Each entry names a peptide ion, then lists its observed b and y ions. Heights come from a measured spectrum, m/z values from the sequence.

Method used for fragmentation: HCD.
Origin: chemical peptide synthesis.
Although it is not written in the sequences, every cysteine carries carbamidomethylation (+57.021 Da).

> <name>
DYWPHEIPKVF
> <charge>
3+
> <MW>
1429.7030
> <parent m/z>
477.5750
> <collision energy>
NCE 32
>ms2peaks
[966.541,5] <y8>
[869.488,11] <y7>
[732.429,11] <y6>
[603.386,15] <y5>
[576.814,16] <y9++>
[490.302,40] <y4>
[483.774,82] <y8++>
[435.248,100] <y7++>
[393.250,6] <y3>
[350.148,3] <b5++>
[279.098,12] <b2>
[265.155,40] <y2>
[166.086,85] <y1>

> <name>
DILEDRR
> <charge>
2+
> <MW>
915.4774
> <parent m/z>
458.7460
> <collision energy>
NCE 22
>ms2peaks
[742.373,5] <b6>
[688.374,5] <y5>
[586.272,31] <b5>
[575.290,4] <y4>
[471.245,8] <b4>
[446.247,8] <y3>
[401.233,100] <y6++>
[344.690,14] <y5++>
[342.202,16] <b3>
[331.220,84] <y2>
[288.148,2] <y4++>
[229.118,20] <b2>
[175.119,13] <y1>

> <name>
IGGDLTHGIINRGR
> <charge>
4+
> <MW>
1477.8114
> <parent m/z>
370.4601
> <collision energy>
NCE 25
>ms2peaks
[864.457,1] <b9>
[785.474,1] <y7>
[751.373,1] <b8>
[728.453,1] <y6>
[694.352,1] <b7>
[654.860,1] <y12++>
[626.349,11] <y11++>
[615.369,1] <y5>
[568.836,16] <y10++>
[512.294,61] <y9++>
[502.284,1] <y4>
[461.770,49] <y8++>
[456.245,72] <b5>
[455.916,100] <y13+++>
[436.909,22] <y12+++>
[435.574,1] <b13+++>
[417.902,11] <y11+++>
[393.241,24] <y7++>
[388.242,1] <y3>
[379.560,9] <y10+++>
[376.190,1] <b8++>
[364.730,1] <y6++>
[347.680,1] <b7++>
[343.161,2] <b4>
[341.865,7] <y9+++>
[308.188,9] <y5++>
[308.182,9] <y8+++>
[251.646,1] <y4++>
[232.140,1] <y2>
[228.134,1] <b3>
[175.119,1] <y1>
[171.113,2] <b2>
[130.085,1] <y3+++>

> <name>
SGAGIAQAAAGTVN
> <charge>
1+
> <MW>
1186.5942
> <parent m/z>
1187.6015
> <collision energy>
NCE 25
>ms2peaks
[1055.548,33] <b13>
[1043.548,2] <y12>
[972.511,5] <y11>
[956.480,48] <b12>
[915.489,1] <y10>
[855.432,34] <b11>
[802.405,20] <y9>
[798.410,100] <b10>
[731.368,25] <y8>
[727.373,97] <b9>
[656.336,77] <b8>
[603.310,26] <y7>
[585.299,34] <b7>
[532.273,15] <y6>
[461.235,10] <y5>
[457.241,24] <b6>
[390.198,4] <y4>
[386.203,16] <b5>
[333.177,1] <y3>
[273.119,4] <b4>
[232.129,2] <y2>